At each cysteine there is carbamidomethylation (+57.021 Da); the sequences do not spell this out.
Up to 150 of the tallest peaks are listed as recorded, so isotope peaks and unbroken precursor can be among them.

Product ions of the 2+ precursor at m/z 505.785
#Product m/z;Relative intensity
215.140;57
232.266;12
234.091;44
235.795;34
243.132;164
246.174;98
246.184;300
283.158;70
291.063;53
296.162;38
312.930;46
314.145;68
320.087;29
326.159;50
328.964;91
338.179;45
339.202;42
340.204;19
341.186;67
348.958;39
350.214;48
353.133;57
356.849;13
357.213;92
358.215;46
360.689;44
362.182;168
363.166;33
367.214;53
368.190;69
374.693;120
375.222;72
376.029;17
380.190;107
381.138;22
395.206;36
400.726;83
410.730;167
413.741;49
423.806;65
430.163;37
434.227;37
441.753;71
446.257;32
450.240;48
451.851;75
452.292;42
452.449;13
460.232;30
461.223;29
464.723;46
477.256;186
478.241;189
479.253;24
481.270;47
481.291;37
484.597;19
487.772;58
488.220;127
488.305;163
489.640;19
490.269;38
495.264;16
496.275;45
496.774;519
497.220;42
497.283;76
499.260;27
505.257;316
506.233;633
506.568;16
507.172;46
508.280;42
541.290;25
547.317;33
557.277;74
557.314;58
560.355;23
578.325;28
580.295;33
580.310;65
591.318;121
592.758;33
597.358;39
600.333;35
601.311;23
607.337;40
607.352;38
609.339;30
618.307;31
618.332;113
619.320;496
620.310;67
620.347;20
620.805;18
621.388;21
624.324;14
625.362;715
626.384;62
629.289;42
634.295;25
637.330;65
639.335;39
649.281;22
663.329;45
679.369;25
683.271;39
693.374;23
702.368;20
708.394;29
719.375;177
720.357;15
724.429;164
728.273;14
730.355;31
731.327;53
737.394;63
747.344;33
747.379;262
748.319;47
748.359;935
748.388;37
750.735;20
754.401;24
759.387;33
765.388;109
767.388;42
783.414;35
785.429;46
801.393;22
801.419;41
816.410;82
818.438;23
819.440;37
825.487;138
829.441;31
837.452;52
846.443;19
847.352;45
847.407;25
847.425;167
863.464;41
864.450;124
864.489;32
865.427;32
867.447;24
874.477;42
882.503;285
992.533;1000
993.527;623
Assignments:
246.184,y2+
375.222,y3+
488.305,y4+
625.362,y5+
724.429,y6+
825.487,y7+
882.503,y8+
441.753,y8++
765.388,b7+
864.450,b8+
357.213,y3-H2O+
607.352,y5-H2O+
864.489,y8-H2O+
368.190,b4-H2O+
618.332,b6-H2O+
619.320,b6-NH3+
747.379,b7-H2O+
748.359,b7-NH3+
846.443,b8-H2O+
847.425,b8-NH3+
737.394,a7+
496.774,precursor-H2O++
215.140,internal LE-CO
243.132,internal LE
338.179,internal TVH
350.214,internal VHL
362.182,internal HLE-H2O
380.190,internal HLE
358.215,y3-H2O+ 13C
748.388,b7-H2O+ 13C
Candidate sequences:
* QGTVHLEVK (confidence 99%)
Calculated mass: 1009.5556 Da | Bond coverage: 8 of 8 | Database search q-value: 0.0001 | From protein: Mitochondrial import inner membrane translocase subunit Tim21 (TIMM21, Q3SZV6) | Location: 205-213 | Observed mass: 1009.555 Da | Stretches of unproven order: none

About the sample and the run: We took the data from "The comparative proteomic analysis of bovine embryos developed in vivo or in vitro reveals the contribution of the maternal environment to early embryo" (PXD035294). The sample was sourced from Bos taurus. Sample details: material: pool of 4 embryos; time: 8-12 cell stage. The protein sample was treated with trypsin for digestion. Spectra from timsTOF.